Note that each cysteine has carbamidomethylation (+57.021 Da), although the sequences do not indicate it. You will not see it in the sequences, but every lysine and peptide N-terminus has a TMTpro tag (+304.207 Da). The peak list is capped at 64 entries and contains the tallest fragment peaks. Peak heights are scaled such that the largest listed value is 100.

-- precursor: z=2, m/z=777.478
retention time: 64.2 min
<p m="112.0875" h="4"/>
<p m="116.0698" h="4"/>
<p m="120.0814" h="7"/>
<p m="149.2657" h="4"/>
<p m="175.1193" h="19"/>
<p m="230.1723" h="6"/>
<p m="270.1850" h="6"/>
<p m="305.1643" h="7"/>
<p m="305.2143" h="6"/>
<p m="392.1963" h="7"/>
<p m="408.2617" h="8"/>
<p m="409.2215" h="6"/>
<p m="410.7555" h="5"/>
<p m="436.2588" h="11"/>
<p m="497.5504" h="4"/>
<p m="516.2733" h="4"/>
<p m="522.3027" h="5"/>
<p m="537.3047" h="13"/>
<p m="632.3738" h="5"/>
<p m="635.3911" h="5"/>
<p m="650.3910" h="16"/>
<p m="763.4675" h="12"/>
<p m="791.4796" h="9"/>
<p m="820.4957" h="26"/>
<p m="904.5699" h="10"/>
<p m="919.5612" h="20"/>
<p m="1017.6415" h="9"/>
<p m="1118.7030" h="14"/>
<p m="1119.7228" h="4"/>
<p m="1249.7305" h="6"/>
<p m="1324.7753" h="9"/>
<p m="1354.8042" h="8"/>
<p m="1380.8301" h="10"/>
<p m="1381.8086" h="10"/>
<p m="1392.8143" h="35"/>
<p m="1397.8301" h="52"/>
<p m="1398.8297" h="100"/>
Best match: MTIIGVILSFR (firm)
Elemental formula: C66[13C]7H125N15[15N]2O17S
Cleavages seen: 9 of 10
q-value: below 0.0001
Fragment assignments:
Imm-R-17: 112.0875
Imm-F: 120.0814
y1: 175.1193
y2-17: 305.1643
intact tag: 305.2143
y3-17: 392.1963
a1: 408.2617
y3: 409.2215
b1: 436.2588
y4: 522.3027
b2: 537.3047
b3-18: 632.3738
y5: 635.3911
b3: 650.3910
b4: 763.4675
y7: 791.4796
b5: 820.4957
y8: 904.5699
b6: 919.5612
y9: 1017.6415
y10: 1118.7030

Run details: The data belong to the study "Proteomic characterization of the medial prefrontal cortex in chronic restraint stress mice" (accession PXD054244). The sample was prepared from Mus musculus. Recorded for this sample: material: medial prefrontal cortex. Cleavage enzyme: trypsin. Measurements were performed with Orbitrap Fusion Lumos as the instrument.